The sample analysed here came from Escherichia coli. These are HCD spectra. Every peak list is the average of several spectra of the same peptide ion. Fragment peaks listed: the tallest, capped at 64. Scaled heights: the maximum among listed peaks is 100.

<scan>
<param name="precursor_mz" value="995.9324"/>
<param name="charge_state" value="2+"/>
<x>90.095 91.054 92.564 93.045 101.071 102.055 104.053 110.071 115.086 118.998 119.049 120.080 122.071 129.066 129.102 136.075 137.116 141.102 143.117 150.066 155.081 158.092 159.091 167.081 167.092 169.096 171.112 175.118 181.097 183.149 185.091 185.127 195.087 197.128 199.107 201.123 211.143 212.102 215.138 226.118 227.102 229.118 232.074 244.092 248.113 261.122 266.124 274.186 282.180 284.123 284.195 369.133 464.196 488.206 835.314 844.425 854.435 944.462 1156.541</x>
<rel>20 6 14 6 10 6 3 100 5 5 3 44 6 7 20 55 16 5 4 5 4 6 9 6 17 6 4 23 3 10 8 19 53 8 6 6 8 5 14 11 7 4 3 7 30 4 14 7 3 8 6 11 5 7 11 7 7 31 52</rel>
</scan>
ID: HGACFGFDPDAYFGTMVR (prob. 0.90)
Mods: none
Chemical formula: C90H123N23O25S2
Calculated monoisotopic mass: 1989.8502 Da
Intensity explained: 61%
Bond coverage: 7 of 17
From protein: Ribonuclease I (rna, P21338)
Order taken from the database: H1-G2, F5-D8, P9-D10, A11-M16
Assignments:
101.071 int GA-CO
104.053 immonium M
110.071 immonium H
120.080 immonium F
129.066 int GA
136.075 immonium Y
158.092 y1-NH3
167.092 a2
175.118 y1
195.087 b2
232.074 int GAC
248.113 b3-H2O
266.124 b3
274.186 y2
284.123 int PDA
369.133 b4
835.314 b8
944.462 y8
1156.541 y10